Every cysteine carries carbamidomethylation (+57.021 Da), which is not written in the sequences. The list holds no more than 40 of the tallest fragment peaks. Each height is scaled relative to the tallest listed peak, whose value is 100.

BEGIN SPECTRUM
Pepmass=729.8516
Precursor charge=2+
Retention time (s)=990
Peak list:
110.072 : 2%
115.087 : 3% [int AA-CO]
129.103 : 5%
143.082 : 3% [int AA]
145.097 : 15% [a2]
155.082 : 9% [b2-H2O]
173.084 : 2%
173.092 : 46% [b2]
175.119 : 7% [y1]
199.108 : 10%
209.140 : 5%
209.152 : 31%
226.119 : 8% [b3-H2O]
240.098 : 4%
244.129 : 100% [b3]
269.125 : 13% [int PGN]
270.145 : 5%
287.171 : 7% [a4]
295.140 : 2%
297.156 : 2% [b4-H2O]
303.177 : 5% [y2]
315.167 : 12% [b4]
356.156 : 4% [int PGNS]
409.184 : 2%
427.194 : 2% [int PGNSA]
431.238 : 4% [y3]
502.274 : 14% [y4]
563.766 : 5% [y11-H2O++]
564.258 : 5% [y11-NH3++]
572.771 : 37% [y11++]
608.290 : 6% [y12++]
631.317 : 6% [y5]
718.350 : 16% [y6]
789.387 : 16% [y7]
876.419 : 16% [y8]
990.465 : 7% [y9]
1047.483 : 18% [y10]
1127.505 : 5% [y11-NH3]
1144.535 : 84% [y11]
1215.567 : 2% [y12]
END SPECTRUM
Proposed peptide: TAAAPGNSASEAQQR, probability 99%
Modifications: none; Elemental formula: C57H95N21O24; Monoisotopic mass: 1457.6859 Da; Matched intensity: 88%; Backbone bonds with an ion: 13 of 14; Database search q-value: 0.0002; Residues whose order the peaks leave open: T1-A2

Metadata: Sample source (organism): Macrostomum lignano. The proteins were cleaved with trypsin. The mass spectrometer used was Q Exactive, with HCD as the fragmentation method.